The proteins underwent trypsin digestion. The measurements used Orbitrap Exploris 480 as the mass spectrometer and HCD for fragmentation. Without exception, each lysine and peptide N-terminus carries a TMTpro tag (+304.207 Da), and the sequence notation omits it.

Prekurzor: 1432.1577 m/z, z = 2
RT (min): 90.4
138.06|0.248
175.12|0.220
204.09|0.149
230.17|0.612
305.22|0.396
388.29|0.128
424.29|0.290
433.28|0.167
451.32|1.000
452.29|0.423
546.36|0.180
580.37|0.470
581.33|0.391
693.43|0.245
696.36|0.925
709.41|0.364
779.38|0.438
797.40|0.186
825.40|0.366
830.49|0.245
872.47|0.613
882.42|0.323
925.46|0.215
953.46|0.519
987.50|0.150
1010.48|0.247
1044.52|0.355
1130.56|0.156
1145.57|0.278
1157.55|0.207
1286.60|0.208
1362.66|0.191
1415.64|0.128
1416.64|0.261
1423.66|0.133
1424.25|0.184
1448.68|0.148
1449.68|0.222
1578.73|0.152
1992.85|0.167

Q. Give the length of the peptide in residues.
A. The peptide has 20 residues.

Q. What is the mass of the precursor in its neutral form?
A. 2862.301 Da [(m/z − 1.00728) × 2].

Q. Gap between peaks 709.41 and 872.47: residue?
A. The separation is 163.06, consistent with tyrosine (Y) at residue mass 163.06.

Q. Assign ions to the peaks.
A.
451.32	y1 +K
580.37	y2 +E
709.41	y3 +E
872.47	y4 +Y
987.50	y5 +D
1044.52	y6 +G
1145.57	y7 +T
1448.68	y10 +SSE
452.29	b1 +F
581.33	b2 +E
696.36	b3 +D
825.40	b4 +E
882.42	b5 +G
953.46	b6 +A
1010.48	b7 +G
1157.55	b8 +F
1286.60	b9 +E
1415.64	b10 +E
424.29	a1
797.40	a4
925.46	a6
1423.66	prec-NH3²⁺
305.22	intact tag
1449.68	y10 iso1

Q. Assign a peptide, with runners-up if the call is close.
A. FEDEGAGFEESSETGDYEEK - almost certain

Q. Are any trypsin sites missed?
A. No site was missed.

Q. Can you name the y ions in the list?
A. y1, y2, y3, y4, y5, y6, y7 and y10.